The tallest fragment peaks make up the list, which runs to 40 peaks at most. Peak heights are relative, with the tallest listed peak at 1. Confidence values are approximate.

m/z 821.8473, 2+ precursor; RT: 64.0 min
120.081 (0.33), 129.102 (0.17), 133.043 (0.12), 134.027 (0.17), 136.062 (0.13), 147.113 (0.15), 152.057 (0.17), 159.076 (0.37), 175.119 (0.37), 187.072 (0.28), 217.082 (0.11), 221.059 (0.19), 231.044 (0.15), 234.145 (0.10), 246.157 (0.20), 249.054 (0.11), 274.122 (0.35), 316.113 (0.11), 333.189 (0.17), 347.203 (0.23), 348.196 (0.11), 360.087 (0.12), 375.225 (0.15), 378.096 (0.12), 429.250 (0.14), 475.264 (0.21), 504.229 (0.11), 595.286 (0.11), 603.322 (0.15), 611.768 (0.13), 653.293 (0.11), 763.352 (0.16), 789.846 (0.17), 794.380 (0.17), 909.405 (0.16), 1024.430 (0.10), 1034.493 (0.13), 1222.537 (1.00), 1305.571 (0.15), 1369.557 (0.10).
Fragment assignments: 175.119 y1 +R; 333.189 y3 +AS; 595.286 y5 +FD; 794.380 y7 +AQ; 909.405 y8 +D; 1024.430 y9 +D; 1222.537 y11 +PT; 611.768 y11^2; 1369.557 y12 +M(ox); 274.122 b2 +IC(cam); 1305.571 y12-CH4SO; 789.846 prec-CH4SO^2; 120.081 immonium F; 133.043 immonium C(cam)
ID: IC(cam)M(ox)PTDDAQFDASR
Confidence: confident, 99%
Precursor error: +2.3 ppm
Share of listed intensity explained: 45%
Bond coverage: 8 of 13
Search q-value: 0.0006
Protein match: Probable histone-binding protein lin-53 (lin-53, P90916)
Residues: 80-93
Measured neutral mass: 1641.680 Da

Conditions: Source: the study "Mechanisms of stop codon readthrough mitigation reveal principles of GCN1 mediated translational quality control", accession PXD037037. Organisms in this study: Caenorhabditis elegans and Homo sapiens. Digest: trypsin. The fragmentation method was HCD, and the measurements were made on Q Exactive HF.